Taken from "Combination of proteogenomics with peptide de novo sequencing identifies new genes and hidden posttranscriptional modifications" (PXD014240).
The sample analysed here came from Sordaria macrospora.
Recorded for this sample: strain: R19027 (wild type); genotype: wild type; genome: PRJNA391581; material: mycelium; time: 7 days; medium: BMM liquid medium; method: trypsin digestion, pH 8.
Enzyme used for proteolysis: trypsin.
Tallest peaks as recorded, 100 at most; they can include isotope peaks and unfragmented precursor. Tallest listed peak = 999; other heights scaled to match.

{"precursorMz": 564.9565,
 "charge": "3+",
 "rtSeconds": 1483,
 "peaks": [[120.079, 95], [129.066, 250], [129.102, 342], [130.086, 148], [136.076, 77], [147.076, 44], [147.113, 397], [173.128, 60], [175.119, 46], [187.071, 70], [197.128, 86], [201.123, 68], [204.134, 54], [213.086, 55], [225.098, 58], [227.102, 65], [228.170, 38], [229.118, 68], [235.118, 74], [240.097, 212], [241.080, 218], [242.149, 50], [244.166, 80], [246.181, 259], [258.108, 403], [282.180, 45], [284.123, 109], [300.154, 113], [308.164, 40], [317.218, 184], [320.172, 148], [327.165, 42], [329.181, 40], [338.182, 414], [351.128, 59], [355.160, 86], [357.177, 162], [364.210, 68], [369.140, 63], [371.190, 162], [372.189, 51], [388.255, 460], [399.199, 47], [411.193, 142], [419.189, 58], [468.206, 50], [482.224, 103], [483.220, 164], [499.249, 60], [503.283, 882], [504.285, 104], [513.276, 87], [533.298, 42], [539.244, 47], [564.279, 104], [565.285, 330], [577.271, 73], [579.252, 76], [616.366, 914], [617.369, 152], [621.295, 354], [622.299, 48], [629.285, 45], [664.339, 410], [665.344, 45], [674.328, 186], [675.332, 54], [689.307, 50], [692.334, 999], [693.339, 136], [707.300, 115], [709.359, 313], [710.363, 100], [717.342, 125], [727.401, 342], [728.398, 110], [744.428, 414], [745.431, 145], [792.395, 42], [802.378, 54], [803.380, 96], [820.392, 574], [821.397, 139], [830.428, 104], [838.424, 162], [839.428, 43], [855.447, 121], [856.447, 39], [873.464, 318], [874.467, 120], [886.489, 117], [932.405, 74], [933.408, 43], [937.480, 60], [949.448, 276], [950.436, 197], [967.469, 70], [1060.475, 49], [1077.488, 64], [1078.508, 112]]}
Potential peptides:
1. LSHPEGAQEQIDAAVK | 99%
Modified residues: none
Molecular formula: C72H117N21O26
From protein: Phosphoacetylglucosamine mutase (SMACR_05188, A0A8S8ZSI7)
Location: 483-498
Species: Sordaria macrospora
Precursor neutral mass: 1691.848 Da
Ion assignments: 147.113 (y1), 246.181 (y2), 317.218 (y3), 388.255 (y4), 503.283 (y5), 616.366 (y6), 744.428 (y7), 873.464 (y8), 201.123 (b2), 338.182 (b3), 621.295 (b6), 692.334 (b7), 820.392 (b8), 1077.488 (b10), 129.102 (y1-H2O), 130.086 (y1-NH3), 228.170 (y2-H2O), 727.401 (y7-NH3), 320.172 (b3-H2O), 674.328 (b7-H2O), 802.378 (b8-H2O), 932.405 (b9-NH3), 1060.475 (b10-NH3), 173.128 (a2), 664.339 (a7), 792.395 (a8), 129.066 (internal GA), 187.071 (internal EG), 225.098 (internal SH), 227.102 (internal PE), 229.118 (internal ID), 235.118 (internal HP), 240.097 (internal QE-H2O), 242.149 (internal QI), 258.108 (internal QE), 284.123 (internal PEG), 300.154 (internal IDA), 355.160 (internal PEGA), 357.177 (internal QID), 371.190 (internal EQI), 483.220 (internal PEGAQ), 499.249 (internal QEQI), 372.189 (internal EQI+i), 504.285 (y5+i), 617.369 (y6+i), 622.299 (b6+i), 665.344 (a7+i), 675.332 (b7-H2O+i), 693.339 (b7+i), 745.431 (y7+i), 821.397 (b8+i), 874.467 (y8+i), 933.408 (b9-NH3+i)